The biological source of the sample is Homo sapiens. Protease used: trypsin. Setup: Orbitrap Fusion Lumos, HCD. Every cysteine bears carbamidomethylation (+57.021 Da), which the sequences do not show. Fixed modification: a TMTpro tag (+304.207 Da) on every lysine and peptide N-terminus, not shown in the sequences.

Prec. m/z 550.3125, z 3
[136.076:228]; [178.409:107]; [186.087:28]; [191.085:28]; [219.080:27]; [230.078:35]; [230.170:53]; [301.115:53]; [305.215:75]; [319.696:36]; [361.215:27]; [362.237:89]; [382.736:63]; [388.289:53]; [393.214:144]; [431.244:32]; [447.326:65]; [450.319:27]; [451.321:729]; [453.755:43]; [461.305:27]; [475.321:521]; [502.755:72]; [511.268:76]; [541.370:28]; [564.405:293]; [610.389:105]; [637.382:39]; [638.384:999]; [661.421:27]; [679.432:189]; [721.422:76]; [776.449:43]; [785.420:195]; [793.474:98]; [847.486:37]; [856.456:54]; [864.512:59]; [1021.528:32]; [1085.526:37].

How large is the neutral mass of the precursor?
1647.916 Da, calculated as (m/z − 1.00728) × 3.

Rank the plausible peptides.
GLYM(ox)ANDLK
Certainty: confident, 99%

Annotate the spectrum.
- 638.38: b3
- 451.32: y1
- 475.32: b2
- 564.41: y2
- 136.08: immonium Y
- 785.42: b4
- 679.43: y3
- 610.39: a3
- 793.47: y4
- 362.24: b1
- 721.42: b4-CH4SO
- 305.22: intact tag
- 447.33: a2
- 864.51: y5
- 856.46: b5
- 301.12: internal-AND
- 776.45: y4-NH3
- 1085.53: b7
- 847.49: y5-NH3
- 230.08: internal-ND
- 1021.53: b7-CH4SO
- 186.09: internal-AN
- 191.09: internal-M(ox)A-CO
- 219.08: internal-M(ox)A
- 661.42: y3-H2O

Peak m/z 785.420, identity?
Assignment for m/z 785.420: b4, i.e. the first 4 residues (GLYM), charge 1+.

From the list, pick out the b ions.
b1, b2, b3, b4, b5 and b7.